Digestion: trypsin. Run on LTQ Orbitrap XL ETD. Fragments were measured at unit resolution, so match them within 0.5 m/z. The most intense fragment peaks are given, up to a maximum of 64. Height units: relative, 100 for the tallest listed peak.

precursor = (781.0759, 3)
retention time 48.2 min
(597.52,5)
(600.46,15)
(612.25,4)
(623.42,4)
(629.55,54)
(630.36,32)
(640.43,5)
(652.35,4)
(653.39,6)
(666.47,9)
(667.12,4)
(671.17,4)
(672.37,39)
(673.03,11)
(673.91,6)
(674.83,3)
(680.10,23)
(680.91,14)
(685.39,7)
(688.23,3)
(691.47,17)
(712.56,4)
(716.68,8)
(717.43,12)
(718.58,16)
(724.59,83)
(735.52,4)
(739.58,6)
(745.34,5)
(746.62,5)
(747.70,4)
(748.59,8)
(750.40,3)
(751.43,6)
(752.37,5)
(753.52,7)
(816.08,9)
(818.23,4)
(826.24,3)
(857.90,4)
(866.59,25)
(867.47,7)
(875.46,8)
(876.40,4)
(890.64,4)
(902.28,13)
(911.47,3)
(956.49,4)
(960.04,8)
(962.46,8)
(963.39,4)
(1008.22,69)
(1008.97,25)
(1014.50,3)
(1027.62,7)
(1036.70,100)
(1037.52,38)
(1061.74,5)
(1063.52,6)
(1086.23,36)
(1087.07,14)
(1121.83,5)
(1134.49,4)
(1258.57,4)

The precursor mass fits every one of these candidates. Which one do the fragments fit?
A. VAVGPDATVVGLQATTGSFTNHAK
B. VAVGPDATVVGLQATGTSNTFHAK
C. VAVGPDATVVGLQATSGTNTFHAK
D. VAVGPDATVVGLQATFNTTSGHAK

VAVGPDATVVGLQATSGTNTFHAK, candidate C.

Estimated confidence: very high
Peak assignments:
717.43: y6+
875.46: y8+
962.46: y9+
1063.52: y10+
1134.49: y11+
816.08: y16++
866.59: y17++
902.28: y18++
1008.22: y20++
672.37: y20+++
1036.70: y21++
691.47: y21+++
1086.23: y22++
724.59: y22+++
718.58: y22-H2O+++
876.40: y8+ 13C
963.39: y9+ 13C